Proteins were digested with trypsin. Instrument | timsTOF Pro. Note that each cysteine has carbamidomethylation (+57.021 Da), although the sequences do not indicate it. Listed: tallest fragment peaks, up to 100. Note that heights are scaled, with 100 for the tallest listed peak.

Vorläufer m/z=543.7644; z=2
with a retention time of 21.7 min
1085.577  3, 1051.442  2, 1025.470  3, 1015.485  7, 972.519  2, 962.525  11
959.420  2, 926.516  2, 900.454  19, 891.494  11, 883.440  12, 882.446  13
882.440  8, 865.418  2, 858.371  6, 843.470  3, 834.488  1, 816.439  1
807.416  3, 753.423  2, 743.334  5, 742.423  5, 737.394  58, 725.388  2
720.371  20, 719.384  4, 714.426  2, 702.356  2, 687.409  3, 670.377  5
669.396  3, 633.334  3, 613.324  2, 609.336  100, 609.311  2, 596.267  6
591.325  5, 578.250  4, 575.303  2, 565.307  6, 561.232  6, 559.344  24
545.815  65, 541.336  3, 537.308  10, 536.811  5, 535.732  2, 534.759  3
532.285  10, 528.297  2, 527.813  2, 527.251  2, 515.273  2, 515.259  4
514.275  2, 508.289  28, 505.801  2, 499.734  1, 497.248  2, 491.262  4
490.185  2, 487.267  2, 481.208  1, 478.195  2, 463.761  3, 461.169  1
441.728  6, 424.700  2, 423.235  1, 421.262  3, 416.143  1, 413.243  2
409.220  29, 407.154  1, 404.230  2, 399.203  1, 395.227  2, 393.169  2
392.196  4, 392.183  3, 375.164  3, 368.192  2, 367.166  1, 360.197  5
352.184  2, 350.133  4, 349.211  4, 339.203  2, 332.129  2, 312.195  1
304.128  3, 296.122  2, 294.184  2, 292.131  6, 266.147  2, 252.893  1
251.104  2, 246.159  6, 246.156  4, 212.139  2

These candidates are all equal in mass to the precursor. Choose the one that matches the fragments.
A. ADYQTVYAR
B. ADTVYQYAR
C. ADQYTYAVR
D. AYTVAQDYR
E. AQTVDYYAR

Candidate A, ADYQTVYAR. Matching the b and y ions to the spectrum gives 9 for A, 4 for B, 5 for C, 1 for D and 3 for E.

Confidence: 0.99
Peak assignments: y2 (246.156), int. YQ (292.131), b3 (350.133), y6-H2O++ (360.197), y3-NH3 (392.196), int. DYQ (407.154), y3 (409.220), y7-H2O++ (441.728), b4-NH3 (461.169), b4 (478.195), y4-NH3 (491.262), y8-NH3++ (499.734), y4 (508.289), prec-H2O++ (534.759), b5-H2O (561.232), y5-H2O (591.325), y5 (609.336), y6-H2O (719.384), y6-NH3 (720.371), y6 (737.394), y7-H2O (882.446), y7 (900.454), y8 (1015.485)